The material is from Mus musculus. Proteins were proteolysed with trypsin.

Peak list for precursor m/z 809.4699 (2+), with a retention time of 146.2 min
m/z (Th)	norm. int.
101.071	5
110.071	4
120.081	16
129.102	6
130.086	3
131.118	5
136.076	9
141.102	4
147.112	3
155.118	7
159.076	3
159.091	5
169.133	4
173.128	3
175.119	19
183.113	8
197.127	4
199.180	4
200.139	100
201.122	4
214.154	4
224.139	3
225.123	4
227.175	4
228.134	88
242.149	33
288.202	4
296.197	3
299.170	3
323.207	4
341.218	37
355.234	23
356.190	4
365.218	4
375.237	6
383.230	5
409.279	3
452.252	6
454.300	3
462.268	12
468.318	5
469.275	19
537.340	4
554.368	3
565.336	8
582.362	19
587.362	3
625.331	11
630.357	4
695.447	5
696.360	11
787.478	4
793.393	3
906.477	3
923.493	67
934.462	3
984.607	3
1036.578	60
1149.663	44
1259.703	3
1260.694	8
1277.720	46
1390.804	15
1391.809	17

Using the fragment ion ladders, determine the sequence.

The precursor m/z of 809.4699 at charge 2+ translates to a neutral mass of 1616.925 Da.

Start at 19.018 (water plus a proton) and follow the y series from the C-terminus:
y1 175.119: +156.101 = R
y2 288.202: +113.083 = L/I
y3 375.237: +87.035 = S
y4 462.268: +87.031 = S
y5 625.331: +163.063 = Y
y6 696.360: +71.029 = A
y8 923.493: +227.133 = a gap, perhaps A + R, or L/I + N, or Q + V
y9 1036.578: +113.085 = L/I
y10 1149.663: +113.085 = L/I
y11 1277.720: +128.057 = Q
y12 1390.804: +113.084 = L/I
Mass difference, last y ion to MH+: 227.13 = a gap, perhaps A + R, or L/I + N, or Q + V

Reading from the N-terminal end, the b series starts at a proton (1.007):
b2 228.134: +227.127 = a gap, perhaps A + R, or L/I + N, or Q + V
b3 341.218: +113.084 = L/I
b4 469.275: +128.057 = Q
b5 582.362: +113.087 = L/I
b6 695.447: +113.085 = L/I

Together the steps give <gap 227.127>LQLL<gap 227.133>AYSSLR, with each open stretch written as its mass. Leu and Ile weigh the same, so both are written L.

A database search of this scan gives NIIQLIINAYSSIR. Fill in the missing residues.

NI accounts for the 227.127 gap (calc. 227.127).
IN accounts for the 227.133 gap (calc. 227.127).
Whole peptide: calculated 1616.925 Da, measured 1616.925.

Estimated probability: 99%
Annotated peaks:
* 101.07 = immonium Q
* 136.08 = immonium Y
* 173.13 = int SI-CO
* 175.12 = y1
* 183.11 = int SI-H2O
* 199.18 = int II-CO
* 200.14 = a2
* 201.12 = int SI
* 214.15 = int IQ-CO
* 227.18 = int II
* 228.13 = b2
* 242.15 = int IQ
* 288.20 = y2
* 299.17 = int INA
* 323.21 = b3-H2O
* 341.22 = b3
* 355.23 = int IIQ
* 375.24 = y3
* 452.25 = b4-NH3
* 454.30 = int LIIN
* 462.27 = y4
* 468.32 = int IIQL
* 469.28 = b4
* 554.37 = a5
* 565.34 = b5-NH3
* 582.36 = b5
* 625.33 = y5
* 630.36 = y11-H2O 2+
* 695.45 = b6
* 696.36 = y6
* 906.48 = y8-NH3
* 923.49 = y8
* 1036.58 = y9
* 1149.66 = y10
* 1259.70 = y11-H2O
* 1260.69 = y11-NH3
* 1277.72 = y11
* 1390.80 = y12
* 1391.81 = y12 M+1